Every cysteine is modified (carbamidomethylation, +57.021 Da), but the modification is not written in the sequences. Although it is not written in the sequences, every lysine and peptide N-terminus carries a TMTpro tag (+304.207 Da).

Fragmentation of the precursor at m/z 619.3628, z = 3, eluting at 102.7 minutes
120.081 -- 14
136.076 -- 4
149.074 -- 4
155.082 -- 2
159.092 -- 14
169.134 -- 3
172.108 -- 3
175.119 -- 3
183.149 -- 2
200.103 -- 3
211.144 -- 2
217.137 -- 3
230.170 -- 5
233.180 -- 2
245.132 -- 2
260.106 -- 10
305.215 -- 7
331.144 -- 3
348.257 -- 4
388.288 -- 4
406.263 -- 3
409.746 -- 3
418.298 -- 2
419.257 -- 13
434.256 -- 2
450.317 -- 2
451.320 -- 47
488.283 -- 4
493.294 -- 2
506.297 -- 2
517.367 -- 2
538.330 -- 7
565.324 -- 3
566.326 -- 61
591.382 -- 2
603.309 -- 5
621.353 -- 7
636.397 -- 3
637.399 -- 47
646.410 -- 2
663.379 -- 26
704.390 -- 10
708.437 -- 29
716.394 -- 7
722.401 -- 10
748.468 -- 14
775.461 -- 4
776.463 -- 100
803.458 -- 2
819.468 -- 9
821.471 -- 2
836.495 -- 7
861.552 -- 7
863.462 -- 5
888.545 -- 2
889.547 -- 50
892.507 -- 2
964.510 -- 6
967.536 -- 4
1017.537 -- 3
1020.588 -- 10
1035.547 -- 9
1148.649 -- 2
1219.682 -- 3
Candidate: NFPLLMQAWK (very high, 99%)
Modifications: only the fixed ones; Elemental formula: C76[13C]14H140N16[15N]4O19S; Share of listed intensity explained: 78%; Protein: Aldehyde dehydrogenase, mitochondrial (Aldh2, P11884); Protein positions: 188-197; Protein's organism: Rattus norvegicus; Peptide ends: one end was not made by the enzyme
Labelled peaks:
mz,ion
451.320,y1
637.399,y2
708.437,y3
836.495,y4
967.536,y5
419.257,b1
566.326,b2
663.379,b3
776.463,b4
889.547,b5
1020.588,b6
1148.649,b7
1219.682,b8
819.468,y4-NH3
538.330,a2
748.468,a4
861.552,a5
172.108,int QA-CO
183.149,int PL-CO
200.103,int QA
211.144,int PL
217.137,int LM-CO
245.132,int LM
260.106,int MQ
331.144,int MQA
120.081,imm(F)
159.092,imm(W)
305.215,tag ion

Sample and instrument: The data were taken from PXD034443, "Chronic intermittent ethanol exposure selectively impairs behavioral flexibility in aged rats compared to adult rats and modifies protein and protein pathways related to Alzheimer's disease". The sample was prepared from Rattus norvegicus. Proteins were proteolysed with trypsin. Run on Q Exactive HF.